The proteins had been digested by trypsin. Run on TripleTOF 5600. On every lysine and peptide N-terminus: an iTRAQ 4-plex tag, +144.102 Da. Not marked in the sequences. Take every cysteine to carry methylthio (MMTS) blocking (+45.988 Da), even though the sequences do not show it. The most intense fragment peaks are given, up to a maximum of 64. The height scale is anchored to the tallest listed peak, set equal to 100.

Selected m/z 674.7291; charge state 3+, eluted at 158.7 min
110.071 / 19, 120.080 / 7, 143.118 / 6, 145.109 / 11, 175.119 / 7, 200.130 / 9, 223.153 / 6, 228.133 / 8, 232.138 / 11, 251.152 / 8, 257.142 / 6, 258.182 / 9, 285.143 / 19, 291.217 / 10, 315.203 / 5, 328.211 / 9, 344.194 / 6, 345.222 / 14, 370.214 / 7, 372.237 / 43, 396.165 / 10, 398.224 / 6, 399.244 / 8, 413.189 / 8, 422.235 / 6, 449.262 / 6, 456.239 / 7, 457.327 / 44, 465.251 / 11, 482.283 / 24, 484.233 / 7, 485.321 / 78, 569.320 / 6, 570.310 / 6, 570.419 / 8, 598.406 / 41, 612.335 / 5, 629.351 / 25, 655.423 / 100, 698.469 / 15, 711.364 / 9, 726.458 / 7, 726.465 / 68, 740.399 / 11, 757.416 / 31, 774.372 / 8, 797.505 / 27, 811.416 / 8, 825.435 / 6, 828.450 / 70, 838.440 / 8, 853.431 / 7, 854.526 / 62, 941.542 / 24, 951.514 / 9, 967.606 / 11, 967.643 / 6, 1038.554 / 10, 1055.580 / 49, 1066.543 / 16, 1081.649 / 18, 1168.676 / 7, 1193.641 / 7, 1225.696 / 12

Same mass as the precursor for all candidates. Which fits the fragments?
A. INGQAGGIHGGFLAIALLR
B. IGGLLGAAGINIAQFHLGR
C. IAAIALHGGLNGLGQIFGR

B

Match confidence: 0.99
Fragment annotation: 110.071 (immonium H) | 120.080 (immonium F) | 145.109 (whole tag) | 175.119 (y1) | 228.133 (IN internal) | 232.138 (y2) | 251.152 (HL internal) | 345.222 (y3) | 372.237 (b3) | 457.327 (a4) | 465.251 (y4-17) | 482.283 (y4) | 484.233 (AQFH internal) | 485.321 (b4) | 598.406 (b5) | 612.335 (y5-17) | 629.351 (y5) | 655.423 (b6) | 698.469 (a7) | 726.465 (b7) | 740.399 (y6-17) | 757.416 (y6) | 797.505 (b8) | 811.416 (y7-17) | 828.450 (y7) | 854.526 (b9) | 941.542 (y8) | 967.606 (b10) | 1038.554 (y9-17) | 1055.580 (y9) | 1081.649 (b11) | 1168.676 (y10) | 1225.696 (y11)